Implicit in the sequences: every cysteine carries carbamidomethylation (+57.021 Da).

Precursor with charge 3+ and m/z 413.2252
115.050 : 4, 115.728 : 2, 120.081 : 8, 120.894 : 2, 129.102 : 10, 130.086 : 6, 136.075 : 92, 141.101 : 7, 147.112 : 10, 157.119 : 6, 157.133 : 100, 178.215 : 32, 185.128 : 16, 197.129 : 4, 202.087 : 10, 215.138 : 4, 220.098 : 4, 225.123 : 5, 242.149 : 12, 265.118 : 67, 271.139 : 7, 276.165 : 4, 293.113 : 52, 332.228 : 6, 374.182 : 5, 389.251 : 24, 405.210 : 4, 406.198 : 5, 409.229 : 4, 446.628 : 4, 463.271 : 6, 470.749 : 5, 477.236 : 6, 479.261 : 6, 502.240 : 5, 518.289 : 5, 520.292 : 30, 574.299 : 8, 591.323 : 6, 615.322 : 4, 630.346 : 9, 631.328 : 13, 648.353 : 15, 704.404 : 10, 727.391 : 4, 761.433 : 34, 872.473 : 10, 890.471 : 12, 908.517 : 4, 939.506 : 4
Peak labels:
mz,ion
157.133,a2+
136.075,Imm-Y
265.118,int(YE-CO)
293.113,int(YE)
761.433,y5+
520.292,y3+
389.251,y2+
185.128,b2+
648.353,y4+
631.328,y4-NH3+
890.471,y6+
242.149,int(LQ)
129.102,y1-H2O+
872.473,y6-H2O+
147.112,y1+
477.236,b4+
130.086,y1-NH3+
406.198,int(IYE)
Candidate: AIYELQMK(gg)K
Confidence: 99%
Elemental formula: C55H92N14O16S; Monoisotopic mass: 1236.6536 Da; Error: +0.1 ppm; Intensity explained: 72%; Cleavages seen: 7 of 8; Source protein: Zinc finger ZZ-type and EF-hand domain-containing protein 1 (ZZEF1, O43149); Species: Homo sapiens; Observed mass: 1236.654 Da

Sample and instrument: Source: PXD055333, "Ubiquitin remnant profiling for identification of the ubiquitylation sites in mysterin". The material is from Homo sapiens. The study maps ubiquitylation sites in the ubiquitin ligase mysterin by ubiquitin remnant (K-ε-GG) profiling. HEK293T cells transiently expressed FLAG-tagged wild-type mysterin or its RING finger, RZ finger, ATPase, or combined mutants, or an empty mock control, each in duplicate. Recorded for this sample: strain: HEK293T; material: cells; extract: K-ε-GG ubiquitin remnant peptide enrichment. Digestion was done with trypsin. Spectra from Orbitrap Fusion Lumos, fragmentation method HCD.